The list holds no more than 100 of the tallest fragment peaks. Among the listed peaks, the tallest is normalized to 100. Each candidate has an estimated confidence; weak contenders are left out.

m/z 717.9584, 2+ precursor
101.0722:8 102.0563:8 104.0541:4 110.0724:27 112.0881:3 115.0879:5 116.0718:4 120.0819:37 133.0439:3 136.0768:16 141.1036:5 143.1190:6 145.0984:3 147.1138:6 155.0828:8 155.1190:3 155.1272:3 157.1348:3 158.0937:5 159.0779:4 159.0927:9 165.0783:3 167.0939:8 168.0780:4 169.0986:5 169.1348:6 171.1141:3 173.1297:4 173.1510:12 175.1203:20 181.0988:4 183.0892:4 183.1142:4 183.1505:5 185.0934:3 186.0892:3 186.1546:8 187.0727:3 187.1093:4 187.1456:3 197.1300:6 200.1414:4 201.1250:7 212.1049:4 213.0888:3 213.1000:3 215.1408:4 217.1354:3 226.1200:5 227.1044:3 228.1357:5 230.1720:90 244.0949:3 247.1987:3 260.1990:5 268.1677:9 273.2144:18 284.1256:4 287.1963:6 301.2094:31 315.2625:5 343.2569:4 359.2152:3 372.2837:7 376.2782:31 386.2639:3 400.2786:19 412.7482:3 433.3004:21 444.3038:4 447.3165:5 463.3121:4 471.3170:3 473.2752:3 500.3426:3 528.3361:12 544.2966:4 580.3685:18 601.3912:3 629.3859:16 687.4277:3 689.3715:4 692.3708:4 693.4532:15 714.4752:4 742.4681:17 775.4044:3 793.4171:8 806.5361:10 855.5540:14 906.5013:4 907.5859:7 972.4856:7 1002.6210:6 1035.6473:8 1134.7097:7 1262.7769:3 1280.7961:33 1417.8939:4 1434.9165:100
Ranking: {"[+229.1629]-AVQTLLFGK[+229.1629]": "high"}
Mods: a TMT 6/10/11-plex tag on the N-terminus and a TMT 6/10/11-plex tag on K9; Calculated monoisotopic mass: 1433.9012 Da; Intensity explained: 55%; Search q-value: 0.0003; From protein: Aminotransferase (tyrB1, Q0KCH9); Location: 79-87; Organism: Cupriavidus necator; Order not shown by the fragments: none
Assigned peaks: 101.0722 = immonium Q, 120.0819 = immonium F, 230.1720 = tag ion, 273.2144 = a1, 301.2094 = b1, 372.2837 = a2, 376.2782 = y1, 400.2786 = b2, 433.3004 = y2, 500.3426 = a3, 528.3361 = b3, 580.3685 = y3, 601.3912 = a4, 629.3859 = b4, 693.4532 = y4, 714.4752 = a5, 742.4681 = b5, 806.5361 = y5, 855.5540 = b6, 907.5859 = y6, 1002.6210 = b7, 1035.6473 = y7, 1134.7097 = y8, 1434.9165 = precursor

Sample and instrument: Species of origin: Cupriavidus necator H16. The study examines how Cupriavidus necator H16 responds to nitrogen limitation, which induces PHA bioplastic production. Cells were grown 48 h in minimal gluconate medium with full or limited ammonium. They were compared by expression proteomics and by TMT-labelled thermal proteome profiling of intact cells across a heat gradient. Experimental condition: strain: H16; material: cells. Protease used: trypsin. Run on Q Exactive. The software merged each recognised isotope cluster into one peak at charge 1.